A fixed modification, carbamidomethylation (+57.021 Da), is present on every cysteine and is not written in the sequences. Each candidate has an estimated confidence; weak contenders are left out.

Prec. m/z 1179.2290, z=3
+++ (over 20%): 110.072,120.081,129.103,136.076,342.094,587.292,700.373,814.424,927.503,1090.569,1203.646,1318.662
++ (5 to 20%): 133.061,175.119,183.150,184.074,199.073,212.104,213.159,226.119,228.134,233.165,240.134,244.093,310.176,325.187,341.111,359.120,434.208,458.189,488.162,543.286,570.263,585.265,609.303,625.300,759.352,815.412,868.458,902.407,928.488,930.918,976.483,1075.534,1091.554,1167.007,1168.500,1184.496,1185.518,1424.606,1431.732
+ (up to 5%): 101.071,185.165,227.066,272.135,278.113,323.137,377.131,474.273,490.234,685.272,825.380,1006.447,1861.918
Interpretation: EDDQKSEYSLTQHLANNMIDLYINLPSNNR (strong)
Elemental formula: C150H235N43O54S; Theoretical neutral mass: 3534.6685 Da; Error: -0.9 ppm; Intensity explained: 59%; From protein: Multifunctional protein pyr-3 (pyr-3, Q7S8A6); Position in protein: 1419-1448; Protein's organism: Neurospora crassa; Measured neutral mass: 3534.665 Da; Order taken from the database: E1-Q4, K5-Q12, H13-L14, A15-M18, S27-N29
Ion assignments: 101.071 imm Q, 110.072 imm H, 136.076 imm Y, 175.119 y1, 227.066 b2-H2O, 228.134 internal IN, 244.093 internal DQ, 272.135 y2-NH3, 325.187 internal NLP, 342.094 b3-H2O, 359.120 internal DDQ, 488.162 b4, 490.234 y4, 570.263 y5-NH3, 587.292 y5, 685.272 b6-H2O, 700.373 y6, 814.424 y7, 927.503 y8, 1090.569 y9, 1167.007 b20²⁺, 1203.646 y10, 1318.662 y11, 1424.606 b12, 1431.732 y12, 1861.918 y16

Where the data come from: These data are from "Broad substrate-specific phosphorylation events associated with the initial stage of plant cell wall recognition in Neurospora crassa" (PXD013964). Material from Neurospora crassa was analysed. Sample conditions: strain: FGSC 2489; genotype: wild type; medium: Vogel's salts, pre-grown on 2% sucrose; treatment: D-galacturonic acid + L-rhamnose; dose: 1 mM each; time: 2 minute. Enzyme: trypsin. Spectrometer: Q Exactive.